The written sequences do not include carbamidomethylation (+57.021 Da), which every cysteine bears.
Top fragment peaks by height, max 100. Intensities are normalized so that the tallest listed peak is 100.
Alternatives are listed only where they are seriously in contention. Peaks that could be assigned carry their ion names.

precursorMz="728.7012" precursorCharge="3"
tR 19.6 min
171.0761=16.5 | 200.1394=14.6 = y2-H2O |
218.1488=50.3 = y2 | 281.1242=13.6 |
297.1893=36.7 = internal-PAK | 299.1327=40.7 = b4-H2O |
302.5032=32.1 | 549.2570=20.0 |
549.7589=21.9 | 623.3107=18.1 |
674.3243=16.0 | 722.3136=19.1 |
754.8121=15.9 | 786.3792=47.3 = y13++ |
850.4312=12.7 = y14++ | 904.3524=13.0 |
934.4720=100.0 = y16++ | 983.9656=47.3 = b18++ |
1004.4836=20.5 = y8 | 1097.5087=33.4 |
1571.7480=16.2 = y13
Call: AGSTPAKPVNQEWSNRQDAK (confidence 90%)
Modifications: none
Chemical formula: C92H146N30O32
Theoretical neutral mass: 2183.0719 Da
Bond coverage: 5 of 19
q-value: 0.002

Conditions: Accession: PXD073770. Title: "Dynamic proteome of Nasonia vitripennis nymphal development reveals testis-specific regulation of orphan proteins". Material from Nasonia vitripennis was analysed. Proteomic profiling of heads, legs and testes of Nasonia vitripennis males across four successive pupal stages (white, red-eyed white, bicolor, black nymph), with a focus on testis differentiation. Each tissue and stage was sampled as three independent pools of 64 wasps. Peptides were generated by digestion with trypsin. Which instrument? Q Exactive HF.